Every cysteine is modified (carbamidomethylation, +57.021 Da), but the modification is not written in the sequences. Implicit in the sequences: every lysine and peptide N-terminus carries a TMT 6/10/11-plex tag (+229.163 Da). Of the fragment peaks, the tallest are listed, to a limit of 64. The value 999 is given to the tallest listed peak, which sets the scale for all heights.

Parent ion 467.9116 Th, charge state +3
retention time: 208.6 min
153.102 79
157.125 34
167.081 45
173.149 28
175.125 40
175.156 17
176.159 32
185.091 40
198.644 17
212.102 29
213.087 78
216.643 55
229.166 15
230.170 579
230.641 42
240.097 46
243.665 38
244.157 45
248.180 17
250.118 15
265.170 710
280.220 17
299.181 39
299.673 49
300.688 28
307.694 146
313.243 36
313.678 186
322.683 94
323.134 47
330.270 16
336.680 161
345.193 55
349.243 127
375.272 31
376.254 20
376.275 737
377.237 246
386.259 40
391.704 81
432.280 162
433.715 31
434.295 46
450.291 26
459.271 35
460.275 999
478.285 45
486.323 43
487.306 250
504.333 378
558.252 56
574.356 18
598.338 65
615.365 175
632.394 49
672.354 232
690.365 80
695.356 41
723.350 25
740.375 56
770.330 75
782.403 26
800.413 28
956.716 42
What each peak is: y1 +K = 376.275 | y2 +Q = 504.333 | y3 +Q = 632.394 | b1 +F = 377.237 | b2 +T(+79.97) = 558.252 | b4 +PD = 770.330 | y2-H2O = 486.323 | y2-NH3 = 487.306 | y2-NH3++ = 244.157 | y3-NH3 = 615.365 | b2-H3PO4 = 460.275 | b4-H3PO4 = 672.354 | b5-H3PO4 = 800.413 | a1 = 349.243 | int. PD-CO = 185.091 | int. PD = 213.087 | tag ion = 230.170
Suggested sequence: FT(+79.97)PDQQK, probability 99%
Mods: phosphorylation on T2; Calculated mass: 1400.7107 Da; Mass error: +1.6 ppm; Cleavages seen: 5 of 6; From protein: Spermatogenesis-associated protein 17 (CHLRE_11g482300v5, A0A2K3D8V0); Residues: 396-402; Taxon: Chlamydomonas reinhardtii

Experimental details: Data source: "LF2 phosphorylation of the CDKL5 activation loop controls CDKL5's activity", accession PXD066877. The analysed material came from Chlamydomonas reinhardtii. Sample details: method: TMT 6-plex, Q Exactive Plus. Enzyme: trypsin. Ions fragmented via HCD.